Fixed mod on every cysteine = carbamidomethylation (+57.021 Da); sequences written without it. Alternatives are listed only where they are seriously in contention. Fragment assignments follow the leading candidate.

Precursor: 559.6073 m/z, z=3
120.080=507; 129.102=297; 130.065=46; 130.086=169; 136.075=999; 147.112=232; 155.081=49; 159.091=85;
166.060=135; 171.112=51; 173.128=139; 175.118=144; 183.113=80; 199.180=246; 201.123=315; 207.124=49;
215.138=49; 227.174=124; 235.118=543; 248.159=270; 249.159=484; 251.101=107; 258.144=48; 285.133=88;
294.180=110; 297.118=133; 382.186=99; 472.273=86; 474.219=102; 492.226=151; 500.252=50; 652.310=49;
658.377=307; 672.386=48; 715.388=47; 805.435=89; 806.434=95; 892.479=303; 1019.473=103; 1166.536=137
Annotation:
mz,ion
120.080,immonium F
129.102,y1-18
130.086,y1-17
136.075,immonium Y
147.112,y1
159.091,immonium W
207.124,PH-28 internal
235.118,PH internal
248.159,y2
249.159,a2
285.133,HF internal
382.186,PHF internal
474.219,y4-18
492.226,y4
652.310,y10^2+
1019.473,y8
1166.536,y9
ID: YLPHFWNNLEDTK [confident]
Molecular formula: C79H109N19O22; Monoisotopic mass: 1675.7995 Da; Mass error: +0.4 ppm; Intensity explained: 61%; Bonds covered: 6 of 12; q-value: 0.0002; Source protein: Uncharacterized protein (MEDL_55458, A0A8S3UAL2); Protein positions: 343-355; Residues the ladder does not order: Y1-P3, W6-L9, E10-D11

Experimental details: The sample was prepared from Mytilus edulis. Recorded for this sample: material: digestive gland mitochondria; extract: phosphoprotein enrichment; treatment: normoxic control. Peptides were generated by digestion with trypsin. These spectra were measured on Q Exactive.